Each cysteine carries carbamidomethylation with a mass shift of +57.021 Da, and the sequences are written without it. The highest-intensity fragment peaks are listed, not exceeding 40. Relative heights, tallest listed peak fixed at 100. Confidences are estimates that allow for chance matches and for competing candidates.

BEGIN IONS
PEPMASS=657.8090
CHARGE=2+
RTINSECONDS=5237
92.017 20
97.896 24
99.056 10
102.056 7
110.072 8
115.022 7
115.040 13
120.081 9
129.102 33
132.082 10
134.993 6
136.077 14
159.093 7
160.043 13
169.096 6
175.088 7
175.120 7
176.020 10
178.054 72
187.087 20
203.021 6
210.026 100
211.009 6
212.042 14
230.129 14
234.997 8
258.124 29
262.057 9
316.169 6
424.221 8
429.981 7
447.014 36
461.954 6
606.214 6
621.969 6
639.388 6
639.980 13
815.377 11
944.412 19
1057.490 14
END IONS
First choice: AWIEYNNNYK (0.90)
Modified residues: none
Formula: C61H83N15O18
Matched intensity: 25%
Protein: Lectin-like protein At1g53070 (At1g53070, Q9LNN2)
Species: Arabidopsis thaliana
Order not fixed by the main ion series: A1-W2, Y5-N7, N8-K10
Fragment matches: 102.056 [imm E]; 129.102 [y1-H2O]; 136.077 [imm Y]; 159.093 [imm W]; 230.129 [a2]; 258.124 [b2]; 424.221 [y3]; 815.377 [y6]; 944.412 [y7]; 1057.490 [y8]

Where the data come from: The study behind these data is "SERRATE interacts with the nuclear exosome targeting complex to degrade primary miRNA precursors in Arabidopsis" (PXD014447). The specimen is from Arabidopsis thaliana. Cleavage enzyme: trypsin. Spectra from Q Exactive.